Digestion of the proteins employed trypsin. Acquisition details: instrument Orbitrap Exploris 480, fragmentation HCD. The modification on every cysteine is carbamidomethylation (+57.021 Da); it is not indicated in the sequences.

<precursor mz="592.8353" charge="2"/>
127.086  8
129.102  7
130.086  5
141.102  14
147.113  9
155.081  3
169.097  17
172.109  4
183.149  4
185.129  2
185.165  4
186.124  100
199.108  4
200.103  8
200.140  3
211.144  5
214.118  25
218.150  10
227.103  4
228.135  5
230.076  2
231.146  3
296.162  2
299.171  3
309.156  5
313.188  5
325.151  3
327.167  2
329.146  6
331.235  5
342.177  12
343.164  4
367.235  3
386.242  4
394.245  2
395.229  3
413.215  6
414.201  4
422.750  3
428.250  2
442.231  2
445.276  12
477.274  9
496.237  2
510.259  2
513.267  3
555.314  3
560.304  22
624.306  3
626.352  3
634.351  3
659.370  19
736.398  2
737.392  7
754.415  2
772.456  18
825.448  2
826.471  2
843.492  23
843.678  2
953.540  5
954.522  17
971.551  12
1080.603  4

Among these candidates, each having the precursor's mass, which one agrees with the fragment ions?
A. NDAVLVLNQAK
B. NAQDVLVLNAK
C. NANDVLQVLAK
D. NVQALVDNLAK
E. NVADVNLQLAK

The answer is D.

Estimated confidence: confident
Fragment ions: 129.102 [y1-H2O], 130.086 [y1-NH3], 147.113 [y1], 172.109 [int QA-CO], 185.129 [int AL], 186.124 [a2], 200.103 [int QA], 200.140 [y2-H2O], 214.118 [b2], 218.150 [y2], 228.135 [int VQ], 230.076 [int DN], 299.171 [int VQA], 313.188 [int QAL], 325.151 [b3-NH3], 329.146 [int VDN], 331.235 [y3], 342.177 [b3], 413.215 [b4], 414.201 [int DNLA], 428.250 [y4-NH3], 442.231 [int LVDN], 445.276 [y4], 477.274 [y9-H2O^2], 560.304 [y5], 659.370 [y6], 772.456 [y7], 826.471 [y8-NH3], 843.492 [y8], 953.540 [y9-H2O], 954.522 [y9-NH3], 971.551 [y9]